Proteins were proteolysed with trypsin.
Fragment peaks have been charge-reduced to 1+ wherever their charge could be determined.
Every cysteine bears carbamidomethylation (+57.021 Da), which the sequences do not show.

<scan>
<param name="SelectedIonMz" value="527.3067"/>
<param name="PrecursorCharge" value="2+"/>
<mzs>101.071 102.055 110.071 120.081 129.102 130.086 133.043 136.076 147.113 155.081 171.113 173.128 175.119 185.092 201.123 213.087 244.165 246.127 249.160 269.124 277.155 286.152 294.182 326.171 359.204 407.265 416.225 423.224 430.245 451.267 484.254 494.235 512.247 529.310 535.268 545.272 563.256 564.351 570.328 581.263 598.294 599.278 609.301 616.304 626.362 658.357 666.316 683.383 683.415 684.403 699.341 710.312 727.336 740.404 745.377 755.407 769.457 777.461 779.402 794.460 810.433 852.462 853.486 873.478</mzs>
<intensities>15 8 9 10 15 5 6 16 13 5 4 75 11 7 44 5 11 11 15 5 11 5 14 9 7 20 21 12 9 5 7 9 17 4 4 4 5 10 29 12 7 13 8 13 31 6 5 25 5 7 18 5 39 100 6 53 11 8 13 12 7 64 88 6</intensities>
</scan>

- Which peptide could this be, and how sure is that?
  SILGGPIGPSR
Probability: 99%

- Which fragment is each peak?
  m/z 173.128: a2
m/z 175.119: y1
m/z 201.123: b2
m/z 359.204: y3
m/z 416.225: y4
m/z 529.310: y5
m/z 626.362: y6
m/z 683.383: y7
m/z 740.404: y8
m/z 853.486: y9

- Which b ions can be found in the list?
  b2.